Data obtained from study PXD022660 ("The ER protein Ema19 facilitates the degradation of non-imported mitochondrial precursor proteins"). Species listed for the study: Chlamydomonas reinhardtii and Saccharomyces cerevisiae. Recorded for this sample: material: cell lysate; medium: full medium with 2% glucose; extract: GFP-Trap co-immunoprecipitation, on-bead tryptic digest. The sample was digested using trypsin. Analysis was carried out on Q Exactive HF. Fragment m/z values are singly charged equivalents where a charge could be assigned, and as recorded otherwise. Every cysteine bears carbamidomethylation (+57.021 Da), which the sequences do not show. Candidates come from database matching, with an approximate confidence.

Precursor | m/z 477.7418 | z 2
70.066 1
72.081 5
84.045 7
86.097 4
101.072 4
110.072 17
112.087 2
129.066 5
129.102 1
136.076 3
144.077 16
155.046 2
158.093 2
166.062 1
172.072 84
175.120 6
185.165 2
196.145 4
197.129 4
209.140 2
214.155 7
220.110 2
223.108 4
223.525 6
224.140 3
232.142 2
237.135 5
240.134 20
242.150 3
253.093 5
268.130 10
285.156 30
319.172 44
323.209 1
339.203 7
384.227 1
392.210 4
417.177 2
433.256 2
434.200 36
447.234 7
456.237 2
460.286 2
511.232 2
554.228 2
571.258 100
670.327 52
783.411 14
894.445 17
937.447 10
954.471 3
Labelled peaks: 175.120 = y(1) +R, 232.142 = y(2) +G, 319.172 = y(3) +S, 434.200 = y(4) +D, 571.258 = y(5) +H, 670.327 = y(6) +V, 783.411 = y(7) +I, 392.210 = y(7)++, 172.072 = b(1) +(carb)-Q, 285.156 = b(2) +I, 384.227 = b(3) +V, 158.093 = y(1)-NH3, 417.177 = y(4)-NH3, 554.228 = y(5)-NH3, 268.130 = b(2)-NH3, 144.077 = a(1), 954.471 = parent, 209.140 = internal VH-CO, 237.135 = internal VH, 253.093 = internal HD, 72.081 = immonium V, 84.045 = immonium Q-NH3, 86.097 = immonium L/I, 101.072 = immonium Q, 110.072 = immonium H, 112.087 = immonium R-NH3
Proposed sequence: (carb)-QIVHDSGR, highly likely, 85%; or something else, less likely, 15%
Modified residues: carbamylation on the N-terminus
Elemental formula: C38H63N15O14
Calculated mass: 953.4679 Da
Mass error: +1.2 ppm
Cleavages seen: 7 of 7
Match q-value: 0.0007
From protein: Large ribosomal subunit protein uL2B (RPL2B, P0CX46)
Protein positions: 47-54
Species: Saccharomyces cerevisiae
Observed mass: 953.469 Da